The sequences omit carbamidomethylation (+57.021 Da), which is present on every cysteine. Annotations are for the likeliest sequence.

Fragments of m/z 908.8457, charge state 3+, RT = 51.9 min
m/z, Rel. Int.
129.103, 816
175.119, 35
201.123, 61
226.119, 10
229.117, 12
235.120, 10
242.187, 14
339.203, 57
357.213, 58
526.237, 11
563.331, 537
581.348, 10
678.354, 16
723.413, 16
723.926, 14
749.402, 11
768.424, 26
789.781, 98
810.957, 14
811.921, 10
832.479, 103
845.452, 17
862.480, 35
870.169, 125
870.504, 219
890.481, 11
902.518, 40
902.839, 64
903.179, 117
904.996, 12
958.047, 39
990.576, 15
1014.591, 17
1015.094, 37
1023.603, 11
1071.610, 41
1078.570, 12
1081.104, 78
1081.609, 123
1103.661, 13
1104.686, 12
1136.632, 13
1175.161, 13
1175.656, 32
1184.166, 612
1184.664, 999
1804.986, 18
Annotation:
- y1 +R, 175.119
- y5, 563.331
- y6 +D, 678.354
- y7 +A, 749.402
- y8 +L, 862.480
- y9 +K, 990.576
- y10 +L, 1103.661
- y13++ +RGE, 723.413
- y17++, 958.047
- y18++ +L, 1014.591
- y19++ +N, 1071.610
- y21++ +PQ, 1184.166
- y21+++, 789.781
- y22+++ +K, 832.479
- y23+++ +L, 870.169
- b2 +DL, 229.117
- b3 +K, 357.213
- b18++, 1023.603
- b19++ +D, 1081.104
- y8-NH3, 845.452
- y21-H2O++, 1175.161
- y21-NH3++, 1175.656
- b3-H2O, 339.203
- b18-NH3++, 1015.094
- a2, 201.123
- p-H2O+++, 902.518
- p-NH3+++, 902.839
- y23+++ 13C, 870.504
- p-NH3+++ 13C, 903.179
- b19++ 13C, 1081.609
- y21++ 13C, 1184.664
Putative peptide: DLKPQNLLINERGELKLADFGLAR via the M+1 peak
Confidence: 90%
PTMs: none; Formula: C121H203N35O36; Theoretical neutral mass: 2722.5130 Da; Intensity explained: 78%; Precursor neutral mass: 2723.515 Da (M+1 peak)

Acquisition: Sample source (organism): Homo sapiens. Enzymatic digestion was performed using trypsin. Peptide fragmentation: HCD.